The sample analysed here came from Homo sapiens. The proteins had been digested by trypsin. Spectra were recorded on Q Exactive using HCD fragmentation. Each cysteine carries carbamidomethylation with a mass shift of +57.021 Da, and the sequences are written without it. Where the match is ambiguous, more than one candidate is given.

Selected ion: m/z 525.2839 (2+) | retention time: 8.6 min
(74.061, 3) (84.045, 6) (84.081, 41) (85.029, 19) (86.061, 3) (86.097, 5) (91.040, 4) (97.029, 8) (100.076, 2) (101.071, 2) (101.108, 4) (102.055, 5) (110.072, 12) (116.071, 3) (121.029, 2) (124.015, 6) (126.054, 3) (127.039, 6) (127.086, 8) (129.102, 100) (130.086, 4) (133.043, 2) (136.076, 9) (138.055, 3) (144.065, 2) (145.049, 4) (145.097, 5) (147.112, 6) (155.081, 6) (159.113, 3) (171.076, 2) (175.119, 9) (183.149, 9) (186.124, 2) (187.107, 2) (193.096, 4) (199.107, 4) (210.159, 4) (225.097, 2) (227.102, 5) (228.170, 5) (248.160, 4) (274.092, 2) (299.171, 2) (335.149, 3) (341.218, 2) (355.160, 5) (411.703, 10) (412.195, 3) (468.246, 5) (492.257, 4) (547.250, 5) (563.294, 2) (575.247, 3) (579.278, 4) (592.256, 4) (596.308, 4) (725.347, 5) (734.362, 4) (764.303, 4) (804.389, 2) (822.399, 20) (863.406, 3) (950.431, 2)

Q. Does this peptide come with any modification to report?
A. No, nothing to report.

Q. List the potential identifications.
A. KVPEQGYTK
Estimated probability: 99%
Could also be: none close

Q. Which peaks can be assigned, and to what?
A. 74.061 -> imm(T), 84.045 -> imm(E-H2O), 84.081 -> imm(K-NH3), 101.071 -> imm(Q), 101.108 -> a1, 102.055 -> imm(E), 129.102 -> y1-H2O, 130.086 -> y1-NH3, 136.076 -> imm(Y), 147.112 -> y1, 210.159 -> b2-H2O, 228.170 -> b2, 248.160 -> y2, 411.703 -> y7^2+, 468.246 -> y4, 579.278 -> y5-NH3, 596.308 -> y5, 725.347 -> y6, 804.389 -> y7-H2O, 822.399 -> y7

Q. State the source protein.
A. Small proline-rich protein 3 (SPRR3, Q9UBC9), residues 132 to 140.